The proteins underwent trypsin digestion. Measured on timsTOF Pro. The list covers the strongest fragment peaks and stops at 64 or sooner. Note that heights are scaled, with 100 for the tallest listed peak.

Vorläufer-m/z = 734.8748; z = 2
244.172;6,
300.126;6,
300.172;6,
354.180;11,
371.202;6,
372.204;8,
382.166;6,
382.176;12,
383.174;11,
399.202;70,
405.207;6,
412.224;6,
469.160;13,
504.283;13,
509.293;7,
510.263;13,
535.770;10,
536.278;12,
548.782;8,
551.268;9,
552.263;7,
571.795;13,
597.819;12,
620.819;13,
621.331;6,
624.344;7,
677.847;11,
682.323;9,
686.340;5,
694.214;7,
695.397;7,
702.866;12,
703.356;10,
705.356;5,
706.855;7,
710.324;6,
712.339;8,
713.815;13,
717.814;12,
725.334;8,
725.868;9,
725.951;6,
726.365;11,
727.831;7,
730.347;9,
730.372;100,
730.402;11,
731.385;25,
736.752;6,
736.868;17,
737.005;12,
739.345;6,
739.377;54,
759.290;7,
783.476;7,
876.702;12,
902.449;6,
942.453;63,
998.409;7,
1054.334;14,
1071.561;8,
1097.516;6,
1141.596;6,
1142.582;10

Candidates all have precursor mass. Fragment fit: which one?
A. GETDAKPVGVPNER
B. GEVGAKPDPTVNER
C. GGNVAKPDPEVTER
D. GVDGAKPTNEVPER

It's C: GGNVAKPDPEVTER. The number of matched b and y ions is 0 for A, 0 for B, 11 for C and 1 for D.

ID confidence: 0.99
Fragment ions:
a5 371.20
b5-NH3 382.18
b5 399.20
y3 405.21
y4 504.28
b6-H2O 509.29
b6-NH3 510.26
y9^2 535.77
y11^2 620.82
b7 624.34
y12^2 677.85
p-H2O^2 725.87
p-NH3^2 726.37
y6 730.37
b8 739.38
y8 942.45
y10 1141.60